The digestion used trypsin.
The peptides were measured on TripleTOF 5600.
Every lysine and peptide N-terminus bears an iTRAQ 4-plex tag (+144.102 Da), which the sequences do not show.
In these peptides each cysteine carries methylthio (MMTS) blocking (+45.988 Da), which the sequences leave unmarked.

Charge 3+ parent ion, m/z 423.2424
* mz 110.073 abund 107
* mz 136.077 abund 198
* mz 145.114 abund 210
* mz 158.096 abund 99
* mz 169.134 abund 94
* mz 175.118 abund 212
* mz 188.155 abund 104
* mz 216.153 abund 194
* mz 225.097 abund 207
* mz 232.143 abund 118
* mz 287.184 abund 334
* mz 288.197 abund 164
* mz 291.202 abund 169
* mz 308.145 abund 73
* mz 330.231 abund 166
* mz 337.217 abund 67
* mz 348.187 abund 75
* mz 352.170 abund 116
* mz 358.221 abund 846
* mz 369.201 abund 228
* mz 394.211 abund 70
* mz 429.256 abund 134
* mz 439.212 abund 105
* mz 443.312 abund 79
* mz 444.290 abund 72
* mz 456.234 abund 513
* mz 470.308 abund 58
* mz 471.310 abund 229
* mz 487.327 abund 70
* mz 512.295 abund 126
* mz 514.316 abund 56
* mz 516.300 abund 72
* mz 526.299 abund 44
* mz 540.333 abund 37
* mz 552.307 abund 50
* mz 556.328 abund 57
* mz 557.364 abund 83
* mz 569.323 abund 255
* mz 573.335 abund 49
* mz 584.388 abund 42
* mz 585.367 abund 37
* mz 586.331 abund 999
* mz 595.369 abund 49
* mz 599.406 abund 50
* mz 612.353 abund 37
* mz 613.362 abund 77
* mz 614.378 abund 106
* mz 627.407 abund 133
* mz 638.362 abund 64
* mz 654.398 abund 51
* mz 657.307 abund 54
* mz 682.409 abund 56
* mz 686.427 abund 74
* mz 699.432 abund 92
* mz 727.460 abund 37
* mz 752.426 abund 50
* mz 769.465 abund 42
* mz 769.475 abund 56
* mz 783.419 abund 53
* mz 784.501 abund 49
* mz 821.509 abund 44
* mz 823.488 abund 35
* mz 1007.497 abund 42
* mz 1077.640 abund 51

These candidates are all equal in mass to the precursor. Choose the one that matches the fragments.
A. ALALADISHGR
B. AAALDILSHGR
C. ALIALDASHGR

Candidate B.

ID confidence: 99%
Marked peaks: 110.07 is imm. H | 158.10 is y1-NH3+ | 175.12 is y1+ | 188.16 is a1+ | 232.14 is y2+ | 287.18 is b2+ | 330.23 is a3+ | 352.17 is y3-NH3+ | 358.22 is b3+ | 369.20 is y3+ | 439.21 is y4-NH3+ | 443.31 is a4+ | 456.23 is y4+ | 471.31 is b4+ | 569.32 is y5+ | 586.33 is b5+ | 682.41 is y6+ | 699.43 is b6+